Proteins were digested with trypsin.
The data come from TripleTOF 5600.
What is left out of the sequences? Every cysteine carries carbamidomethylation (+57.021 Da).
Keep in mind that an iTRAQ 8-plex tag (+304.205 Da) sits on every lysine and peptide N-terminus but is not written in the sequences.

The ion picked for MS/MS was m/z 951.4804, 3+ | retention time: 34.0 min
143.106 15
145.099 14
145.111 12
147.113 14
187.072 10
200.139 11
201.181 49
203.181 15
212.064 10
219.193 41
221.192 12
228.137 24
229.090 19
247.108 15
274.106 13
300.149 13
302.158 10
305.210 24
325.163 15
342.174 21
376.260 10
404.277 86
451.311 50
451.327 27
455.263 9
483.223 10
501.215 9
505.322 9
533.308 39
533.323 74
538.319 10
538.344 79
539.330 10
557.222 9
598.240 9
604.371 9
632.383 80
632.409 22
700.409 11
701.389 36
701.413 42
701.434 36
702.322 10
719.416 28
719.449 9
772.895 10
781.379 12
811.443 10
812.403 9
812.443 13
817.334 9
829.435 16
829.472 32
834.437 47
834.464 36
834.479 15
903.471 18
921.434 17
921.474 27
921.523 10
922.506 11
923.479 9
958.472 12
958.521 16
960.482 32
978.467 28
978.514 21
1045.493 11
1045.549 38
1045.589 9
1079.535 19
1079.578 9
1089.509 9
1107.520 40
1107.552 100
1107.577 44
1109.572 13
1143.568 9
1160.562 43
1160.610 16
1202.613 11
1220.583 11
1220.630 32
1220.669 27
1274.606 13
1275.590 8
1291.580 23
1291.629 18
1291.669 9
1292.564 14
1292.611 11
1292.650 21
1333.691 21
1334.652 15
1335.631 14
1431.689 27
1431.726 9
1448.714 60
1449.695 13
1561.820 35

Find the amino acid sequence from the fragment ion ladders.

Precursor m/z 951.4804, charge 3+, neutral mass 2851.419 Da.

y ions, from the C-terminus, starting at water plus a proton (19.018):
y1 451.311: +432.293 = K(+304.21)
y2 538.344: +87.033 = S
y3 701.413: +163.069 = Y
y4 829.472: +128.059 = Q
y5 958.521: +129.049 = E
y6 1045.549: +87.028 = S
y7 1160.562: +115.013 = D
Last y ion to MH+: 1691.86 = residues left unassigned

b series | from N-terminus | start H+ (1.007):
b1 404.277: +403.270 = V with the terminal +304.21
b2 533.323: +129.046 = E
b3 632.383: +99.060 = V
b4 719.416: +87.033 = S
b6 921.474: +202.058 = maybe A + M, or D + S; order not shown
b7 978.514: +57.040 = G
b8 1107.552: +129.038 = E
b9 1220.630: +113.078 = L/I
b11 1448.714: +228.084 = maybe M + P, or N + N; order not shown

Joining the ladders at b 1448.714 and y 1160.562: 244.16 = residues left unassigned

These singly charged ions give only part of the sequence: VEVS[gap 202.058]GEL[gap 228.084][gap 244.16]DSEQYSK. I and L are not distinguished.

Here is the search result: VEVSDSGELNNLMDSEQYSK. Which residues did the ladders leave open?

202.058: DS, 202.059 by calculation
228.084: NN, 228.086 by calculation
244.16: LM, 244.125 by calculation
Total: 2851.401 Da calculated, 2851.419 Da from the precursor.

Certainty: secure
Ions assigned:
1107.552	b8
404.277	b1
632.383	b3
538.344	y2
533.323	b2
1448.714	b11
451.311	y1
1160.562	y7
701.413	y3
1045.549	y6
834.464	b5
1561.820	b12
1220.630	b9
829.472	y4
960.482	b7-H2O
719.416	b4
921.474	b6
1431.689	b11-NH3
305.210	tag ion
978.514	b7
342.174	int LNN
1291.629	y8
903.471	b6-H2O
958.521	y5
1334.652	b10
1274.606	y8-NH3
812.443	y4-NH3
1202.613	b9-H2O
187.072	int GE
505.322	a2
1143.568	y7-NH3
455.263	int LNNL